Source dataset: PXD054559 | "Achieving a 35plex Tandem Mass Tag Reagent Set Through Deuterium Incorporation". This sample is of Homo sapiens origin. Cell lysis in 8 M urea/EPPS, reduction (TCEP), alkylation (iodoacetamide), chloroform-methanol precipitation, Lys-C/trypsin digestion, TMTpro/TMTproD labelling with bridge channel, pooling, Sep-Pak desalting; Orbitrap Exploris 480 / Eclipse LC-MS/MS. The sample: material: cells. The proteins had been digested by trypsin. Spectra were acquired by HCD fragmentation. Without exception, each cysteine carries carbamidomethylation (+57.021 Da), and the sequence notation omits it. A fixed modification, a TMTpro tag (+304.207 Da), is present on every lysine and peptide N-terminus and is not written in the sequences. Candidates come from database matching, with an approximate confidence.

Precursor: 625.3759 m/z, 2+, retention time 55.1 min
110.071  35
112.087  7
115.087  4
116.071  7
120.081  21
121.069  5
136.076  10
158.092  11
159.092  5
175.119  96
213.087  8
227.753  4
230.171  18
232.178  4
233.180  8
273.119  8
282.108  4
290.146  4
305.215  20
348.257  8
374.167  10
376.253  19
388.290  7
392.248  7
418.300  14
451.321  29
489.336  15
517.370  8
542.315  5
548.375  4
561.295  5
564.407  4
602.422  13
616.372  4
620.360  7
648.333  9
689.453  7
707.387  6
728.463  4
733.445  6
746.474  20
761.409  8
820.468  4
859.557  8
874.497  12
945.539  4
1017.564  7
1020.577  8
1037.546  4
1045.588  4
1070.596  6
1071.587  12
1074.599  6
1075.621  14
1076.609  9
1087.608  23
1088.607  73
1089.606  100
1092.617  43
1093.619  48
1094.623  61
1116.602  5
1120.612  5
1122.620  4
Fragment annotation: 175.119 is y1 +R, 290.146 is y2 +D, 561.295 is y5 +GLT, 648.333 is y6 +S, 761.409 is y7 +L, 874.497 is y8 +L, 376.253 is b1 +A, 489.336 is b2 +L, 602.422 is b3 +L, 689.453 is b4 +S, 746.474 is b5 +G, 859.557 is b6 +L, 1075.621 is b8 +TD, 158.092 is y1-NH3, 273.119 is y2-NH3, 374.167 is y3-NH3, 728.463 is b5-H2O, 348.257 is a1, 616.372 is prec-H2O++, 112.087 is R-NH3 immonium, 305.215 is whole tag
Candidate: ALLSGLTDR, firm
Calculated monoisotopic mass: 1248.7362 Da | Bonds covered: 8 of 8 | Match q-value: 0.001 | Protein: Proteasome adapter and scaffold protein ECM29 (ECPAS, Q5VYK3) | Position in protein: 1404-1412 | Protein's organism: Homo sapiens | Cleavage: one end was not made by the enzyme